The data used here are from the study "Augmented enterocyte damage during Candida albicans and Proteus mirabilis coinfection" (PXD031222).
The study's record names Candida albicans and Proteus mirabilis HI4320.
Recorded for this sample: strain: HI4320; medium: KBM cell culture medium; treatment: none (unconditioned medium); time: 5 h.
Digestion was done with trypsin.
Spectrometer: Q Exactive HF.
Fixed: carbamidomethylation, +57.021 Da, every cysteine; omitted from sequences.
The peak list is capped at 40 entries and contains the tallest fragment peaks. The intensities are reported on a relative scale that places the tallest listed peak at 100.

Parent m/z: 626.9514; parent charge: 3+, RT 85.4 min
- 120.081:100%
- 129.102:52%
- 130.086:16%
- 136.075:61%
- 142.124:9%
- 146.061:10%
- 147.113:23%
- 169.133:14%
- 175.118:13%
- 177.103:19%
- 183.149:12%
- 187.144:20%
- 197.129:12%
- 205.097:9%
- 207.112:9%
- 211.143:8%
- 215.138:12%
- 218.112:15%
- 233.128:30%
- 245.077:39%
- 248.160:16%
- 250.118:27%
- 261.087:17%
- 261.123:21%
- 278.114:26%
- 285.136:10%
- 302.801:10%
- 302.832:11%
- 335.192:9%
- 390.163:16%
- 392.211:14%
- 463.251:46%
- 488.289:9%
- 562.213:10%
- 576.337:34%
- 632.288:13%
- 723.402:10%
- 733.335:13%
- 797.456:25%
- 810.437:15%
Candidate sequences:
1. NYTPYEGDESFLAGSTK | 99%
Modified residues: none; Formula: C83H119N19O31; Calculated mass: 1877.8319 Da; Error: +0.2 ppm; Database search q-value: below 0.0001; Protein match: Formate acetyltransferase (pflB, B4EV98); Protein positions: 33-49; Precursor neutral mass: 1877.832 Da; Order not fixed by the main ion series: N1-Y2, T3-E9
Fragment assignments:
- 120.081:100% = imm(F)
- 129.102:52% = y1-18
- 130.086:16% = y1-17
- 136.075:61% = imm(Y)
- 142.124:9% = ?
- 146.061:10% = ?
- 147.113:23% = y1
- 169.133:14% = ?
- 175.118:13% = ?
- 177.103:19% = ?
- 183.149:12% = ?
- 187.144:20% = ?
- 197.129:12% = ?
- 205.097:9% = ?
- 207.112:9% = ?
- 211.143:8% = ?
- 215.138:12% = ?
- 218.112:15% = ?
- 233.128:30% = int PY-28
- 245.077:39% = int DE
- 248.160:16% = y2
- 250.118:27% = a2
- 261.087:17% = b2-17
- 261.123:21% = int PY
- 278.114:26% = b2
- 285.136:10% = ?
- 302.801:10% = ?
- 302.832:11% = ?
- 335.192:9% = y3
- 390.163:16% = int PYE
- 392.211:14% = y4
- 463.251:46% = y5
- 488.289:9% = ?
- 562.213:10% = int PYEGD
- 576.337:34% = y6
- 632.288:13% = ?
- 723.402:10% = y7
- 733.335:13% = ?
- 797.456:25% = ?
- 810.437:15% = y8